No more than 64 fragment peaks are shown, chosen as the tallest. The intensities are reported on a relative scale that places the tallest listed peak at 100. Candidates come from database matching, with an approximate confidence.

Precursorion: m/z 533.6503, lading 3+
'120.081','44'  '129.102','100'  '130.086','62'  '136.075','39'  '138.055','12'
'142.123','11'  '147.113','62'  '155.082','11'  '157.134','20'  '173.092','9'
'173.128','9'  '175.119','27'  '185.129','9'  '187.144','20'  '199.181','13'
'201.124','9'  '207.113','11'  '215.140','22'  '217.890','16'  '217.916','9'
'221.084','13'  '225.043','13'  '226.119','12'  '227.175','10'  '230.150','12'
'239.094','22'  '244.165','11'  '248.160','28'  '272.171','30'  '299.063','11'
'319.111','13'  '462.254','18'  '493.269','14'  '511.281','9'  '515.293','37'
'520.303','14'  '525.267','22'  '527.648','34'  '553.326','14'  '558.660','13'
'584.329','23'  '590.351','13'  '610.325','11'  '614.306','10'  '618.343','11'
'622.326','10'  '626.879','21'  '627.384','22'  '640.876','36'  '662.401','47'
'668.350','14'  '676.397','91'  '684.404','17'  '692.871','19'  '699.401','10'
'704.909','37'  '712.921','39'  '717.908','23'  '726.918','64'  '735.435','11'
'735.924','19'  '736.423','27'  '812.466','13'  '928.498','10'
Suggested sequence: ALRTLEQARQLATK, 99%
Monoisotopic mass: 1597.9264 Da | Precursor mass error: +1.7 ppm | Protein match: Microtubule-actin cross-linking factor 1, isoforms 6/7 (Macf1, Q69ZZ9) | Residues: 1475-1488 | Organism: Mus musculus | Measured neutral mass: 1597.929 Da | Stretches of unproven order: A1-L2, R3-E6, A8-R9
Peak labels: y_1-H2O = 129.102; y_1-NH3 = 130.086; y_1 = 147.113; a_2 = 157.134; b_2 = 185.129; y_2-H2O = 230.150; y_2 = 248.160; b_9 2+ = 520.303; p-H2O 3+ = 527.648; b_10 2+ = 584.329; b_11 2+ = 640.876; b_12 2+ = 676.397; b_6 = 684.404; b_13-H2O 2+ = 717.908; b_13 2+ = 726.918; b_7 = 812.466

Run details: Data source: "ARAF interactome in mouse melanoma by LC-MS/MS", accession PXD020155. The biological source of the sample is Mus musculus. The sample: strain: NRAS-mutated mouse melanoma cells; material: cultured melanoma cells; medium: HAM F-12 with 10% fetal bovine serum; extract: anti-ARAF immunoprecipitation, on-bead tryptic digest. Proteolytic enzyme: trypsin. The mass spectrometer used was Q Exactive HF-X, with HCD as the fragmentation method.